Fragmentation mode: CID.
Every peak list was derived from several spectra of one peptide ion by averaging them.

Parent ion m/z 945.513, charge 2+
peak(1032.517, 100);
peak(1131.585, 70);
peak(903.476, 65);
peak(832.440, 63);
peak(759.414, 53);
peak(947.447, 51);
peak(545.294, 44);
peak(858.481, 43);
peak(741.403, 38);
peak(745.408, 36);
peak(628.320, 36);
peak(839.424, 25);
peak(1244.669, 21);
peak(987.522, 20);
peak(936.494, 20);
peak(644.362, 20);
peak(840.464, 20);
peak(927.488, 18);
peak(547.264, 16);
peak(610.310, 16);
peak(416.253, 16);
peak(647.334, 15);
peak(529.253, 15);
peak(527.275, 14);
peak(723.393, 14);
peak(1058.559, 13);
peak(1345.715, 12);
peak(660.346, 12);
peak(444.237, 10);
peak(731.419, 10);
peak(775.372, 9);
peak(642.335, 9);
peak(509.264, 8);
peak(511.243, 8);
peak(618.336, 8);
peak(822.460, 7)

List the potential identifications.
LVSGSTTLVEASTVEQIR (confident, 99%)

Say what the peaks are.
y3: 416.25
b5: 444.24
b6-H2O: 527.28
b7-H2O: 628.32
y5: 644.36
a8: 731.42
b8-H2O: 741.40
y6: 745.41
b8: 759.41
y7: 832.44
y16++: 839.42
b9-H2O: 840.46
b9: 858.48
y8: 903.48
precursor-H2O++: 936.49
b10: 987.52
y9: 1032.52
b11: 1058.56
y10: 1131.59
y11: 1244.67

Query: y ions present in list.
y3, y5, y6, y7, y8, y9, y10, y11 and y16.

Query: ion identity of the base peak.
m/z 1032.517, ion y9, the last 9 residues (EASTVEQIR), charge 1+.